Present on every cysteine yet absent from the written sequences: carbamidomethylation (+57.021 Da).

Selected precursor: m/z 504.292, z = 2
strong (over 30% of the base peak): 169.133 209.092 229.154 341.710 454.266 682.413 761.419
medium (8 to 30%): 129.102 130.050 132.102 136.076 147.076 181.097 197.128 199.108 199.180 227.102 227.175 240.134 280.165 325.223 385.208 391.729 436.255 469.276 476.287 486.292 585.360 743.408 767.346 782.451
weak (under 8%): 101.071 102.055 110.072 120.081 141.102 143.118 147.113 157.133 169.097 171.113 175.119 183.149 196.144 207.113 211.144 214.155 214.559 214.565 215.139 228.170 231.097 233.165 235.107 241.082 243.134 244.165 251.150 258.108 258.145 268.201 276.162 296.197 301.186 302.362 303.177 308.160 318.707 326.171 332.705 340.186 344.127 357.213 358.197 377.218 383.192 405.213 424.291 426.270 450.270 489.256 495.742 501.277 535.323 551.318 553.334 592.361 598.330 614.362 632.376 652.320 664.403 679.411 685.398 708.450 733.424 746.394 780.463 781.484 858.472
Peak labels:
454.266,PVKE internal
341.710,y(6)++
229.154,y(2)+
682.413,y(6)+
209.092,b(2)-H2O+
761.419,b(7)-H2O+
169.133,PV-CO internal
486.292,y(4)+
325.223,PVK internal
197.128,PV internal
240.134,KE-H2O internal
585.360,y(5)+
132.102,y(1)+
227.102,b(2)+
199.108,a(2)+
332.705,y(6)-H2O++
664.403,y(6)-H2O+
781.484,y(7)+
551.318,PVKEP internal
258.145,KE internal
357.213,VKE internal
228.170,VK internal
358.197,y(3)+
340.186,y(3)-H2O+
102.055,a(1)+
405.213,b(4)-H2O+
308.160,b(3)-H2O+
632.376,b(6)-H2O+
424.291,VPVK internal
326.171,b(3)+
858.472,b(8)-H2O+
211.144,y(2)-H2O+
296.197,VPV internal
Best candidate: EPVPVKEPL, probability 0.99
Calculated mass: 1006.5699 Da; Explained intensity: 61%; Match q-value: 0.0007

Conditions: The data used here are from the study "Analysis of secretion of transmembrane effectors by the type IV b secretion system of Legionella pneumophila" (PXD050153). Organism of origin: Legionella pneumophila. Enzymatic digestion was performed using trypsin. Peptides were fragmented with HCD and the spectra were recorded on Q Exactive.